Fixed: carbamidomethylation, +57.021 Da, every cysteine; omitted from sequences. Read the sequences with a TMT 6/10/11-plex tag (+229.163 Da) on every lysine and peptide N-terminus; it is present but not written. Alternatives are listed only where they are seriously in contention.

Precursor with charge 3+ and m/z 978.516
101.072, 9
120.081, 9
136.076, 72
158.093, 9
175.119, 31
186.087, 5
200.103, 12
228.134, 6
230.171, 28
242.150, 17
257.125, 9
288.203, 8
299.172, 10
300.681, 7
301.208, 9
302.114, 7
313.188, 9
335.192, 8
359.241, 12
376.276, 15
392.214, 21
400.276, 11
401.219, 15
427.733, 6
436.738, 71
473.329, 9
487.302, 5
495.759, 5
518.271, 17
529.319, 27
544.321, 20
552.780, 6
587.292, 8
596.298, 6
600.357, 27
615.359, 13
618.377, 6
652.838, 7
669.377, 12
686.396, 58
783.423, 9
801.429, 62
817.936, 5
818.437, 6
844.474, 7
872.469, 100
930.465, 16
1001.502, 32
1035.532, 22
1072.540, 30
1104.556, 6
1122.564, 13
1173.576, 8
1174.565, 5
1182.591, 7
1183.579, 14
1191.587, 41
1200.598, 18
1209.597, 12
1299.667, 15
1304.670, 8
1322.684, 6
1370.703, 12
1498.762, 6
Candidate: AVEASNAYSSILQAVQAAEDAAGQALR
Confidence: confident
Modifications: only the fixed ones
Formula: C122[13C]4H206N35[15N]O44
Intensity explained: 82%
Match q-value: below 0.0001
Residues the ladder does not order: S5-N6
Matched peaks: 175.12 y1 +R, 288.20 y2 +L, 359.24 y3 +A, 487.30 y4 +Q, 544.32 y5 +G, 615.36 y6 +A, 686.40 y7 +A, 401.22 y8++ +D, 930.47 y9 +E, 1001.50 y10 +A, 1072.54 y11 +A, 1200.60 y12 +Q, 1299.67 y13 +V, 1370.70 y14 +A, 1498.76 y15 +Q, 301.21 b1 +A, 400.28 b2 +V, 529.32 b3 +E, 600.36 b4 +A, 801.43 b6 +SN, 872.47 b7 +A, 1035.53 b8 +Y, 1122.56 b9 +S, 1209.60 b10 +S, 1322.68 b11 +I, 158.09 y1-NH3, 335.19 y7-NH3++, 392.21 y8-H2O++, 1182.59 y12-H2O, 1183.58 y12-NH3, 669.38 b5-H2O, 783.42 b6-H2O, 1104.56 b9-H2O, 1191.59 b10-H2O, 1304.67 b11-H2O, 844.47 a7, 186.09 internal NA, 200.10 internal QA, 228.13 internal VQ, 242.15 internal LQ, 257.13 internal AGQ, 299.17 internal QAV, 313.19 internal LQA, 101.07 imm. Q, 136.08 imm. Y, 230.17 intact tag

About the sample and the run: The sample analysed here came from Mus musculus. Recorded for this sample: material: skeletal muscle. Proteins were proteolysed with trypsin. The data come from Q Exactive HF.